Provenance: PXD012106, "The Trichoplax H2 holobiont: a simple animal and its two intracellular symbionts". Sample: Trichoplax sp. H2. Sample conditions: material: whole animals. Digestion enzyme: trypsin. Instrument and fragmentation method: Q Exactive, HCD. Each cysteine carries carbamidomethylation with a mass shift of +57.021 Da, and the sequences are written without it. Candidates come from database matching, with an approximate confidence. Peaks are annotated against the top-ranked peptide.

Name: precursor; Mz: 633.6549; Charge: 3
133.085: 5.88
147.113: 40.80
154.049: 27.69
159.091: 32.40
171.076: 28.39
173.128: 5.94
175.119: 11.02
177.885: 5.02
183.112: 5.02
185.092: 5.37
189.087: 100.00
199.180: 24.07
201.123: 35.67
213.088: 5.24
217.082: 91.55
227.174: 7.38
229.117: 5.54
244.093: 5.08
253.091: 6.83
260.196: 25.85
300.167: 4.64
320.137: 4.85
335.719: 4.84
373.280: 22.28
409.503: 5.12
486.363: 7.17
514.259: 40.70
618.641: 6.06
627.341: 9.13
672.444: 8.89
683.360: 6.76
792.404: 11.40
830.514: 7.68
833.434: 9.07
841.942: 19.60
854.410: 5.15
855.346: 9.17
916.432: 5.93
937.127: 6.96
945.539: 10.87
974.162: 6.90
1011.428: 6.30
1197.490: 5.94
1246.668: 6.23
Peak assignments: 189.087 [a2] | 217.082 [b2] | 147.113 [y1] | 201.123 [int EV-CO] | 159.091 [immonium W] | 260.196 [y2] | 199.180 [int II-CO] | 373.280 [y3] | 841.942 [y15²⁺] | 792.404 [y14²⁺] | 945.539 [y8] | 855.346 [b8] | 833.434 [y15-NH3²⁺] | 672.444 [y5] | 830.514 [y7] | 227.174 [int II] | 486.363 [y4] | 683.360 [y12-H2O²⁺] | 1246.668 [y11] | 229.117 [int EV]
Best hit: SEVAEHSDVDSAWIIIK
Assignment confidence: 99%
Also possible: -
PTMs: none; Chemical formula: C84H131N21O29; Error: +0.4 ppm; Share of listed intensity explained: 68%; Bond coverage: 11 of 16; Order taken from the database: S1-E2, A4-H6, S7-D8, S11-A12